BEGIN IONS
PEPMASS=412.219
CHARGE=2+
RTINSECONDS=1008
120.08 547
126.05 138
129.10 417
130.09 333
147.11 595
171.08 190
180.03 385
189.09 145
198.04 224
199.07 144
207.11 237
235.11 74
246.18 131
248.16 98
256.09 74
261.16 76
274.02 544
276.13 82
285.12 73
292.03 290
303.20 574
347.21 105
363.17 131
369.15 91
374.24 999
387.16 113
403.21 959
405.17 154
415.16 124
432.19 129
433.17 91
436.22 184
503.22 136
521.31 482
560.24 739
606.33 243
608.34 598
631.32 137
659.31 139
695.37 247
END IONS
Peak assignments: 147.11 y1; 246.18 y2; 303.20 y3; 374.24 y4; 521.31 y5; 261.16 y5 2+; 608.34 y6; 695.37 y7; 129.10 y1-H2O; 130.09 y1-NH3; 199.07 b2-NH3; 285.12 b3-H2O; 432.19 b4-H2O; 433.17 b4-NH3; 503.22 b5-H2O; 560.24 b6-H2O; 659.31 b7-H2O; 403.21 prec-H2O 2+; 207.11 internal SF-CO; 235.11 internal SF; 276.13 internal FAG; 363.17 internal SFAG; 120.08 Imm-F
Rank 1: QSSFAGVK
Assignment confidence: 0.99
PTMs: none
Chemical formula: C36H58N10O12
Theoretical neutral mass: 822.4236 Da
Intensity explained: 71%
Backbone bonds with an ion: 7 of 7
Protein's organism: Spironucleus salmonicida

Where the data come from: Taxonomy: Spironucleus salmonicida. Experimental condition: extract: native anti-HA co-immunoprecipitation eluate. Proteins were subjected to digestion with trypsin. Data acquired on Orbitrap Fusion Lumos.